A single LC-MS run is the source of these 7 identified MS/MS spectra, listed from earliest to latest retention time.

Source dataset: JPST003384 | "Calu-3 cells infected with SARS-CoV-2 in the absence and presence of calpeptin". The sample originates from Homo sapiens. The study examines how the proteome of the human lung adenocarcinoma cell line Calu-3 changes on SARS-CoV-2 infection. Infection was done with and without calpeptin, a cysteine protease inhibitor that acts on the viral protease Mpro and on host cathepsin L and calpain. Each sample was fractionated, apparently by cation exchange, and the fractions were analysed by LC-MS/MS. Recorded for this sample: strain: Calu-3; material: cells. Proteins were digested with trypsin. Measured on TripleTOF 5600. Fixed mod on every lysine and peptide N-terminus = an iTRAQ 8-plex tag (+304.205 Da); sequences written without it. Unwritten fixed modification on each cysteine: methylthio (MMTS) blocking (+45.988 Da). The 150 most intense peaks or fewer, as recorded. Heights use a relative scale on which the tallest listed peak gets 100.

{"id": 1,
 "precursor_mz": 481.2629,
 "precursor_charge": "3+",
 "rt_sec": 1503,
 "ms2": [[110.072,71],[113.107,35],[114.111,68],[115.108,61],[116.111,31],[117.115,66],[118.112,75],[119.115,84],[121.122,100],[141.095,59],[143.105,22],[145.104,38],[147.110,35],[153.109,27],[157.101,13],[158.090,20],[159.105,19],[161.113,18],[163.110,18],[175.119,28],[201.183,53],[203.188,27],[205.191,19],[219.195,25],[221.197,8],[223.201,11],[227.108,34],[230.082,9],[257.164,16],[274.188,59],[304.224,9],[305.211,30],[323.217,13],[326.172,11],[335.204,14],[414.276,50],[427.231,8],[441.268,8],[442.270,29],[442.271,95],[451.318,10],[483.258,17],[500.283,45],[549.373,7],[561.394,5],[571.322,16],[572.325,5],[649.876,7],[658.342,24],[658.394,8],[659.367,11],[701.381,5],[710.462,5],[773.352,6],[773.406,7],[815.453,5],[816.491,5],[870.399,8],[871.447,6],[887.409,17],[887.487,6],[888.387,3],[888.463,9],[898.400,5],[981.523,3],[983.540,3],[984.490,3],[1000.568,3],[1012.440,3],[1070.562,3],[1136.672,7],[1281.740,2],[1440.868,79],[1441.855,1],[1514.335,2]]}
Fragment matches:
121.122: tag reporter
442.271: b1
119.115: tag reporter
118.112: tag reporter
110.072: imm H
114.111: tag reporter
117.115: tag reporter
115.108: tag reporter
274.188: y2
414.276: a1
500.283: y4
113.107: tag reporter
116.111: tag reporter
305.211: whole tag
175.119: y1
658.342: y6
158.090: y1-NH3
887.409: y8
483.258: y4-NH3
571.322: y5
257.164: y2-NH3
335.204: b3²⁺
326.172: PEV internal
870.399: y8-NH3
427.231: b5-H2O²⁺
871.447: b5
572.325: y5 isotope
Best candidate: HINDSAPEVR
How sure: confident
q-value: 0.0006 | Protein's organism: Homo sapiens

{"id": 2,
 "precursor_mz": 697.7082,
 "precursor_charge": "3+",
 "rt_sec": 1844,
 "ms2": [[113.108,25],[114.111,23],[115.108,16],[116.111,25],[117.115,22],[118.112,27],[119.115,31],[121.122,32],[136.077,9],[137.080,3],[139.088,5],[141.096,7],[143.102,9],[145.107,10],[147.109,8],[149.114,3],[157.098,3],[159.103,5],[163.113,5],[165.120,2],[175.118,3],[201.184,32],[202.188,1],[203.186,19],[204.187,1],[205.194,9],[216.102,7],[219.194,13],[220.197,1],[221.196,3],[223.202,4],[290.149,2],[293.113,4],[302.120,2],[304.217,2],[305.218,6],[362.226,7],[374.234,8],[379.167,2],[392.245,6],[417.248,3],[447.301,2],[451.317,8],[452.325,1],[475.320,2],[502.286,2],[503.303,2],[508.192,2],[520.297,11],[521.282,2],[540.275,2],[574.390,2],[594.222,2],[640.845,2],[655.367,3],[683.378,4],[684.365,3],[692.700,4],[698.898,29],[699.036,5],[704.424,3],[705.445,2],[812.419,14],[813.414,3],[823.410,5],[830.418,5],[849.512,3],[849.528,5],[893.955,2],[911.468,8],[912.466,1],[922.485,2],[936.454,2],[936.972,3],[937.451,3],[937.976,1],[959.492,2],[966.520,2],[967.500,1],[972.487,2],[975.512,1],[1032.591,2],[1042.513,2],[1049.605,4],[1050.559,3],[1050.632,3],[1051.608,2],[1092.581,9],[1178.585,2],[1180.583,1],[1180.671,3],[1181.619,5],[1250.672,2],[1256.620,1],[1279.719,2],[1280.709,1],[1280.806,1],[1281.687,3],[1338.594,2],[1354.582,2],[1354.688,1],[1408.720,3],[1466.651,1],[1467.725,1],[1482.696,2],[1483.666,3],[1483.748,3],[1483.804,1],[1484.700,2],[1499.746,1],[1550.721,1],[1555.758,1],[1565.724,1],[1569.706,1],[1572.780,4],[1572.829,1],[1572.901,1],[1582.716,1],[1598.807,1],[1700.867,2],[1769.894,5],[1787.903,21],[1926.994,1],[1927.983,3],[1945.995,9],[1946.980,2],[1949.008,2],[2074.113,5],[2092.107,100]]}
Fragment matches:
121.122: tag reporter
119.115: tag reporter
118.112: tag reporter
116.111: tag reporter
113.108: tag reporter
114.111: tag reporter
117.115: tag reporter
115.108: tag reporter
812.419: b4
520.297: b2
136.077: imm Y
451.317: y1
911.468: b5
392.245: b1
849.528: y4
1049.605: y6
683.378: b3
137.080: imm Y isotope
704.424: y3-NH3
655.367: a3
1279.719: y8
502.286: b2-H2O
304.217: y2²⁺
1042.513: b6
1032.591: y6-NH3
1484.700: b10
912.466: b5 isotope
Best candidate: SQYEVMAEQNRK
How sure: confident
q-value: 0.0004 | Protein's organism: Homo sapiens

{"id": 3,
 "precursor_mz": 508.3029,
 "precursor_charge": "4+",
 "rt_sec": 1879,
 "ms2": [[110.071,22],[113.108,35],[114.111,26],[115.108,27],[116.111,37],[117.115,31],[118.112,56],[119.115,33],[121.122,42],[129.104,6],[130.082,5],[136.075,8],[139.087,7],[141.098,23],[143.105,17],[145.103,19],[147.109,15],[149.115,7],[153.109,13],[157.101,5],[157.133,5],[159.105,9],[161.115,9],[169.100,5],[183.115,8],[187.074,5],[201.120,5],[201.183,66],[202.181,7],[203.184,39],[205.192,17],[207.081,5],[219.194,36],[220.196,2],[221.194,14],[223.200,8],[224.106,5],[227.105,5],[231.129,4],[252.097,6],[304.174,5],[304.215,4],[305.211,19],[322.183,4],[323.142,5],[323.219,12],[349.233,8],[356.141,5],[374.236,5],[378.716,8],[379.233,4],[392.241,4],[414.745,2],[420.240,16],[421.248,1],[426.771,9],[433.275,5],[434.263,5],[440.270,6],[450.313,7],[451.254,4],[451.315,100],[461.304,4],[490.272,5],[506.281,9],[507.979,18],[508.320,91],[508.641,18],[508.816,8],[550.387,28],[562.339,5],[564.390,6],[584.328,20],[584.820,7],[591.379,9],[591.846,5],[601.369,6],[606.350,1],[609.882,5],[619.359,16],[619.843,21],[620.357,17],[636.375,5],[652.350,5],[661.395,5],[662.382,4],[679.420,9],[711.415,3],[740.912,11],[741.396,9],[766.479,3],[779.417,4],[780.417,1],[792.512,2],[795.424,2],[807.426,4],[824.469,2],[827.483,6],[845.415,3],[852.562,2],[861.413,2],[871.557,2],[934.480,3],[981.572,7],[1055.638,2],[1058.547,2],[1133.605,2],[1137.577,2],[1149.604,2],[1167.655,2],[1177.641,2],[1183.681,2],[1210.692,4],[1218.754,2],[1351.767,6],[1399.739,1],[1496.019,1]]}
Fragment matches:
451.315: y1
118.112: tag reporter
121.122: tag reporter
116.111: tag reporter
113.108: tag reporter
119.115: tag reporter
117.115: tag reporter
550.387: y2
115.108: tag reporter
114.111: tag reporter
619.843: b6²⁺
584.328: b5²⁺
305.211: whole tag
420.240: b1
740.912: b8²⁺
426.771: b2²⁺
679.420: y3
981.572: b3
1351.767: b7
392.241: a1
792.512: y4
1167.655: b5
Best candidate: DKEGEALEVK
How sure: confident
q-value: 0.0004 | Protein's organism: Homo sapiens

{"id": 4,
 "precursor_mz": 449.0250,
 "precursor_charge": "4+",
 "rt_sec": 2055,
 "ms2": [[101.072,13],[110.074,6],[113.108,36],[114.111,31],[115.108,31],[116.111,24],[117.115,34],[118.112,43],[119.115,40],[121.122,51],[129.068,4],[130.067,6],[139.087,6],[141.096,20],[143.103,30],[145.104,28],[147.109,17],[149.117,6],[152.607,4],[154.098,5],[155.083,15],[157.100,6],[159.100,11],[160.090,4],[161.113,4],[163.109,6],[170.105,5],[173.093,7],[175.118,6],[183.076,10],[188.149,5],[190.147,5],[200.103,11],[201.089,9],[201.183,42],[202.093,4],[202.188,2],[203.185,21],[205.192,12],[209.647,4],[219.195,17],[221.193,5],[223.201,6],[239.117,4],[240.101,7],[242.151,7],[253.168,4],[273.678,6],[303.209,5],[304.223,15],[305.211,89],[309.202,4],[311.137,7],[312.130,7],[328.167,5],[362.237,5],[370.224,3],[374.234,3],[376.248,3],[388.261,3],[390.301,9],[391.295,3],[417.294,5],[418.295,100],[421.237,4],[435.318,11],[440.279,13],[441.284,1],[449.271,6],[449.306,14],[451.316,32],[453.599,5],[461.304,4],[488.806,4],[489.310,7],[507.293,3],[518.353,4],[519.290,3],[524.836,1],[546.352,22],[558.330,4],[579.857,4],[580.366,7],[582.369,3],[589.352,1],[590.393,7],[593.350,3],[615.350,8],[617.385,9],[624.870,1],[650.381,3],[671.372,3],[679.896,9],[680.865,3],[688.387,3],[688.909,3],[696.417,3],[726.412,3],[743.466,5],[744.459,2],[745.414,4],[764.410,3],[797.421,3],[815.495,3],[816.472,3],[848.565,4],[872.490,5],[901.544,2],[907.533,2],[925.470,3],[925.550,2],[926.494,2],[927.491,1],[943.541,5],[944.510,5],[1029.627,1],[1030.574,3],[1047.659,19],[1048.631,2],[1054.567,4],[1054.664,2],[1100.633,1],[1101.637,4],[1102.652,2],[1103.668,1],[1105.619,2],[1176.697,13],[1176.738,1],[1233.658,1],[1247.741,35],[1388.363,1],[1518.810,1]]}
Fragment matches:
418.295: b1
305.211: whole tag
121.122: tag reporter
118.112: tag reporter
119.115: tag reporter
113.108: tag reporter
1247.741: y8
117.115: tag reporter
451.316: y1
114.111: tag reporter
115.108: tag reporter
116.111: tag reporter
546.352: b2
1047.659: y6
1176.697: y7
390.301: a1
679.896: y9-NH3²⁺
617.385: b3
590.393: y2-NH3
518.353: a2
488.806: y5²⁺
848.565: y4
579.857: y7-H2O²⁺
688.387: y9²⁺
Best candidate: LQAEAQQLRK
How sure: confident
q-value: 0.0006 | Protein's organism: Homo sapiens

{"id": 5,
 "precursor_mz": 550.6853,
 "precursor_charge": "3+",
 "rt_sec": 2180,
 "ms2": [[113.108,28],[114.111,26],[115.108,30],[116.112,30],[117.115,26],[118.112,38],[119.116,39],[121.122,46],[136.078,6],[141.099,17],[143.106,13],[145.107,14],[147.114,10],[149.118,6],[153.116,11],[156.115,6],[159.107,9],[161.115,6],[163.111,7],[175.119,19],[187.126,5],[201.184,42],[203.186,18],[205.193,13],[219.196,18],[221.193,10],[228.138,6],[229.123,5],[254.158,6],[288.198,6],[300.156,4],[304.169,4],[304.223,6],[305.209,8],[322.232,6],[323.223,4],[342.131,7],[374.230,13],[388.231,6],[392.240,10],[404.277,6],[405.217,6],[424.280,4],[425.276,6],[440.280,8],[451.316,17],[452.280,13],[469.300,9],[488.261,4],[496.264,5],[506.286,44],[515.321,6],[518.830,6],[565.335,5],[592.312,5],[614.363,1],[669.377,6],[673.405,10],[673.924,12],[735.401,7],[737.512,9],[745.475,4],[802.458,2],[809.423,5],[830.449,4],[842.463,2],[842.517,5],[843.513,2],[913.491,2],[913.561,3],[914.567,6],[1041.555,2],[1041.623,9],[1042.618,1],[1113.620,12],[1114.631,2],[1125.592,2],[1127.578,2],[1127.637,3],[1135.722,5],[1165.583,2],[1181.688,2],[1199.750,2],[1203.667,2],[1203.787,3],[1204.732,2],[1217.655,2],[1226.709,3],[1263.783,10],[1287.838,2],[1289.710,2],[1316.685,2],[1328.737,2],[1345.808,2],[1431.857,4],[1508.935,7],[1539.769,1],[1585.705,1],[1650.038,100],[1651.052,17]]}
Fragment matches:
1650.038: parent
121.122: tag reporter
119.116: tag reporter
118.112: tag reporter
116.112: tag reporter
115.108: tag reporter
113.108: tag reporter
117.115: tag reporter
114.111: tag reporter
175.119: y1
1651.052: parent isotope
673.405: b7-NH3²⁺
1263.783: b6
737.512: b1
469.300: b3²⁺
305.209: whole tag
518.830: b4²⁺
515.321: y4
288.198: y2
1135.722: b5
842.517: y7
913.561: y8
1345.808: b7-NH3
843.513: y7 isotope
Best candidate: KAEVVQVIR
How sure: probable
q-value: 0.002 | Protein's organism: Homo sapiens

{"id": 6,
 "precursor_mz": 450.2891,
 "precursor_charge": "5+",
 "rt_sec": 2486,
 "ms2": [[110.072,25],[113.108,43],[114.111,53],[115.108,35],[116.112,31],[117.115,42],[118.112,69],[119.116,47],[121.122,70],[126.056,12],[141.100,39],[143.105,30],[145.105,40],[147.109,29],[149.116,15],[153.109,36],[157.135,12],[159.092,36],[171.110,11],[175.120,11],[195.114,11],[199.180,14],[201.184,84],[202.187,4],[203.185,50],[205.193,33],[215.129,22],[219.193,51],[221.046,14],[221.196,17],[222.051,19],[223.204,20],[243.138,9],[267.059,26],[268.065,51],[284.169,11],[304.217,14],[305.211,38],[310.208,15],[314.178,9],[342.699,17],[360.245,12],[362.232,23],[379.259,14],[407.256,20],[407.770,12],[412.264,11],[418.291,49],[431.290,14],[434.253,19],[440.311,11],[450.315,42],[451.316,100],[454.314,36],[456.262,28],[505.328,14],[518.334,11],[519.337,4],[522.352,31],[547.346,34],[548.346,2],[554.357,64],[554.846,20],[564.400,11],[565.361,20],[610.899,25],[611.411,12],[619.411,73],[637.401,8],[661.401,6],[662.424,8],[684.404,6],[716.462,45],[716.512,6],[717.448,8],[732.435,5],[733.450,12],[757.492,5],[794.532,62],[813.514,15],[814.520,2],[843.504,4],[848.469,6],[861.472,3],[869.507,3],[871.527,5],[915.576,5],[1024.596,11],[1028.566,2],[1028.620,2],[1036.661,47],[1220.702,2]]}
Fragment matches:
619.411: y3
121.122: tag reporter
118.112: tag reporter
554.357: b5²⁺
794.532: b2
114.111: tag reporter
119.116: tag reporter
1036.661: b4
716.462: y4
113.108: tag reporter
117.115: tag reporter
305.211: whole tag
454.314: b3²⁺
115.108: tag reporter
116.112: tag reporter
522.352: y2
610.899: b6²⁺
362.232: b1
407.256: y5²⁺
310.208: y3²⁺
813.514: y5
505.328: y2-NH3
757.492: b9-H2O²⁺
814.520: y5 isotope
Best candidate: GKLEAIITPPPAK
How sure: confident
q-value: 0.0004 | Protein's organism: Homo sapiens

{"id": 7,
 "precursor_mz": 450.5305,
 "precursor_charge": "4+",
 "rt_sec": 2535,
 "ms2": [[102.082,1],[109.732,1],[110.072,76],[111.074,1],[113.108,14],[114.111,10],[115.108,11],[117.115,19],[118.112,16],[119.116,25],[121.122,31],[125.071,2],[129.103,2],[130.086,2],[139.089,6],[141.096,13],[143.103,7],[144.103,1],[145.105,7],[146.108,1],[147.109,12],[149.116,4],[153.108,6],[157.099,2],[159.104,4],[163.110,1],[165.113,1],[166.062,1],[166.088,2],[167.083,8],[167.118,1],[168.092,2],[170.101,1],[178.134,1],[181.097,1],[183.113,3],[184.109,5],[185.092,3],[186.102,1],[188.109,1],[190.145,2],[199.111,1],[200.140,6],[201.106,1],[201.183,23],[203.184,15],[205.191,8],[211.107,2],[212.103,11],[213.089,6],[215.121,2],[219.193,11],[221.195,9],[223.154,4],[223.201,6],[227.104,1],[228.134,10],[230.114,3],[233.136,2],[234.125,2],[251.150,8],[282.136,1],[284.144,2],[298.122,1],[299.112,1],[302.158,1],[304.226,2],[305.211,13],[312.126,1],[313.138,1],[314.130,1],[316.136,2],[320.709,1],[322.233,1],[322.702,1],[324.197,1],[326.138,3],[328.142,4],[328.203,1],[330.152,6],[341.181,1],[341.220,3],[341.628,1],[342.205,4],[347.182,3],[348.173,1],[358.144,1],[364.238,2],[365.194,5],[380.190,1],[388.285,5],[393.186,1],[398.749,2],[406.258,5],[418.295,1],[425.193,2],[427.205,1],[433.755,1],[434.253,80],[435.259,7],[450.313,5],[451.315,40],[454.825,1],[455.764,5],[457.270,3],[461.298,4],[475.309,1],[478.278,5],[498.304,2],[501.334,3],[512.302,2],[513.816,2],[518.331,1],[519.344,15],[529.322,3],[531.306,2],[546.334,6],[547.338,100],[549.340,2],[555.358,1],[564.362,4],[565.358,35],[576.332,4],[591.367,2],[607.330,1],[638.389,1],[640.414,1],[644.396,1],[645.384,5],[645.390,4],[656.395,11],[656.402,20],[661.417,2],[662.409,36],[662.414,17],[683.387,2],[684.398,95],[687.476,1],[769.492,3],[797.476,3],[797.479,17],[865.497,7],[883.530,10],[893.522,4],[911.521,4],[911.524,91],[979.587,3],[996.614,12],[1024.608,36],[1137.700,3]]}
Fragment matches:
547.338: b2
684.398: b3
911.524: b5
434.253: b1
110.072: imm H
1024.608: b6
565.358: y2
121.122: tag reporter
119.116: tag reporter
656.402: a3
117.115: tag reporter
797.479: b4
662.414: y3
118.112: tag reporter
519.344: a2
113.108: tag reporter
305.211: whole tag
996.614: a6
212.103: PN internal
115.108: tag reporter
228.134: IN internal
114.111: tag reporter
883.530: a5
251.150: LH internal
435.259: b1 isotope
200.140: IN-CO internal
365.194: HIN internal
184.109: PN-CO internal
406.258: a1
478.278: LHIN internal
223.154: LH-CO internal
645.390: y3-NH3
893.522: b5-H2O
529.322: b2-H2O
341.220: INL internal
1137.700: b7
111.074: imm H isotope
Best candidate: ELHINLIPNK
How sure: confident
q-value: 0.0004